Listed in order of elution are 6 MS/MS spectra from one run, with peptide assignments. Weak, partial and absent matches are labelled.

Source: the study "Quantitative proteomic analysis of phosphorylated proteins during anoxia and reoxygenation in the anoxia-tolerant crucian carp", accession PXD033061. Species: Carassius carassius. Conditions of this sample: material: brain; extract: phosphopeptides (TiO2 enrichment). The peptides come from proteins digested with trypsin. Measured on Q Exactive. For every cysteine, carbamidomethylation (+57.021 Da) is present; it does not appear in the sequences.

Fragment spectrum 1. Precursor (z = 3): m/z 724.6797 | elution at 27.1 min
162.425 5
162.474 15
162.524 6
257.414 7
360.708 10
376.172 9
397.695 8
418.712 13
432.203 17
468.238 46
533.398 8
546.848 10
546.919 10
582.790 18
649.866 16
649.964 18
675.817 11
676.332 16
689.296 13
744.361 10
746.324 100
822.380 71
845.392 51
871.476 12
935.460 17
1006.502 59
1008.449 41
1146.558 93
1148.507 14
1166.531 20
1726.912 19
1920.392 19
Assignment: RPTHSDGALAGTYVGQEPCR, 90%
Stretches of unproven order: R1-G7, G11-T12, Q16-E17, P18-R20
Fragment annotation: y6 746.324 | b12-H2O 1146.558 | b8 822.380 | b10 1006.502 | y7 845.392 | b9^2 468.238 | y8 1008.449 | y10 1166.531 | b12^2 582.790 | b9 935.460 | y3 432.203 | y10-H2O 1148.507 | y5 689.296 | y12^2 675.817 | b7^2 376.172

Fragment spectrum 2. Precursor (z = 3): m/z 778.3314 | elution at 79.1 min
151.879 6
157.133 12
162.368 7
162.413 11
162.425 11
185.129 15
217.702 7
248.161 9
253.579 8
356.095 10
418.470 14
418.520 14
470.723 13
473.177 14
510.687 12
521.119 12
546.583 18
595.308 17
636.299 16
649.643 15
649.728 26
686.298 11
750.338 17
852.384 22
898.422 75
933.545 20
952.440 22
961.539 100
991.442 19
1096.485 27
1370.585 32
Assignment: IAELEEEQS(+79.97)QGSTTNSDWTK, 85%
Stretches of unproven order: I1-A2, E3-Q10, G11-S12, S16-W18, T19-K20
Fragment annotation: y10 1096.485 | y8 952.440 | y6 750.338 | y5 636.299 | b2 185.129 | a2 157.133 | y2 248.161

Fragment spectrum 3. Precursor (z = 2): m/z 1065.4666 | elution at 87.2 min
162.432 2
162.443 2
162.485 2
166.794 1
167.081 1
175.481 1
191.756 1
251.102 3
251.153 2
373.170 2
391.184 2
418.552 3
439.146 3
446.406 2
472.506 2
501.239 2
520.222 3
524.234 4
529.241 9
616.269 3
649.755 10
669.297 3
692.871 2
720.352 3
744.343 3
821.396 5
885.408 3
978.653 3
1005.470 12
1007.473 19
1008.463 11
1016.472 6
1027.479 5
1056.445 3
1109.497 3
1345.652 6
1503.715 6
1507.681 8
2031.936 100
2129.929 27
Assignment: DYLHSAGTIS(+79.97)PTSSLEEDK, 70%; alternatively DYLHSAGT(+79.97)ISPTSSLEEDK, 15%
Positional isomers that this scan does not fully resolve.
Fragment annotation (best match): parent 2129.929 | y9 1005.470 | b4 529.241 | y13-H3PO4 1345.652 | y15-H3PO4 1503.715 | parent-H3PO4^2 1016.472 | b10-H3PO4 1027.479 | b16-H3PO4^2 821.396 | b7 744.343 | y4 520.222 | b6-H2O 669.297 | parent-H2O^2 1056.445 | a2 251.102 | b5 616.269 | y6 720.352 | y3-H2O 373.170 | y3 391.184

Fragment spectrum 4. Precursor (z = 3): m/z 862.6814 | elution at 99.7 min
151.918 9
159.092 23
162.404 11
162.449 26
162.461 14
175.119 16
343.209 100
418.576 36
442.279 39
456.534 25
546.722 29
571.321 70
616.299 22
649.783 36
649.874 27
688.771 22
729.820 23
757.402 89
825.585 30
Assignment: IVDS(+79.97)CVQTDDEDQDEWEVPAR, 65%; alternatively IVDSCVQT(+79.97)DDEDQDEWEVPAR, 25%
Positional isomers that this scan does not fully resolve.
Fragment annotation (best match): y3 343.209 | y6 757.402 | y5 571.321 | y4 442.279 | Imm-W 159.092 | y1 175.119

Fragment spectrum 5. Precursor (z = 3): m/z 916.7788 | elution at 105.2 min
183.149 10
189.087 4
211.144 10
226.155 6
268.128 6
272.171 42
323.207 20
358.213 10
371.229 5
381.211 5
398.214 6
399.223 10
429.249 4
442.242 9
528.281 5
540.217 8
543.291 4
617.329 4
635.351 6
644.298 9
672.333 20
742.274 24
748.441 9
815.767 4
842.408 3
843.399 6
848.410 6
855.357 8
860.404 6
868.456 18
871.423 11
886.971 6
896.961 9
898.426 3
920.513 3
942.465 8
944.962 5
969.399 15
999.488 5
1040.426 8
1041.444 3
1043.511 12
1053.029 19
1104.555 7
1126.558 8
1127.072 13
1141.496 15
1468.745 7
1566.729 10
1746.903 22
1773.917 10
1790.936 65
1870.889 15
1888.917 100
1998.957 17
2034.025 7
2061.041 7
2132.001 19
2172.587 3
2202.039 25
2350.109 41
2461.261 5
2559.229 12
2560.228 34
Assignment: TSPLFANEPPKPSQITANLSDTS(+79.97)PR, 95%
Stretches of unproven order: T1-S2, P3-L4, F5-A6, N7-E8, P9-K11, P12-I15, T16-A17, S20-D21, T22-S23, P24-R25
Fragment annotation: y17 1888.917 | y17-H3PO4 1790.936 | y2 272.171 | y21 2350.109 | y23 2560.228 | y6 742.274 | PPK internal 323.207 | PLFANE internal 672.333 | y20-H3PO4^2 1053.029 | y19 2132.001 | y17-H2O 1870.889 | y8 969.399 | y10 1141.496 | y10-H3PO4 1043.511 | y8-H3PO4 871.423 | PL internal 211.144 | y14 1566.729 | PLF internal 358.213 | PL-CO internal 183.149 | b4 399.223 | y4-H3PO4 442.242 | y6-H3PO4 644.298 | y4 540.217 | y21-H3PO4^2 1126.558 | y7 855.357 | y9-H3PO4 942.465 | y19-H3PO4 2034.025 | y14-H3PO4 1468.745 | PPKPSQ internal 635.351 | b3-H2O 268.128 | PK internal 226.155 | b8 860.404 | a4 371.229 | b5-H2O 528.281 | y17^2 944.962 | b4-H2O 381.211 | PLFAN internal 543.291 | PLFA internal 429.249 | b2 189.087 | b6 617.329 | b8-H2O 842.408

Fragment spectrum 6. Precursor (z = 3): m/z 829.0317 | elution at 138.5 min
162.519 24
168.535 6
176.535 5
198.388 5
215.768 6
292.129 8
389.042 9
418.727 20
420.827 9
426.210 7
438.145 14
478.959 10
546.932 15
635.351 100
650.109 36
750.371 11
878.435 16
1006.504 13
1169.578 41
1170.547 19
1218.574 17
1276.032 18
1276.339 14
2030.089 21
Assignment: AYQS(+79.97)PQALS(+79.97)PIYQQDPYSIR, 80%; alternatively AY(+79.97)QSPQALS(+79.97)PIYQQDPYSIR, 5%
Positional isomers that this scan does not fully resolve.
Fragment annotation (best match): y5 635.351 | y9 1169.578 | b11-H3PO4 1218.574 | y7 878.435 | y8 1006.504 | y6 750.371 | YQ internal 292.129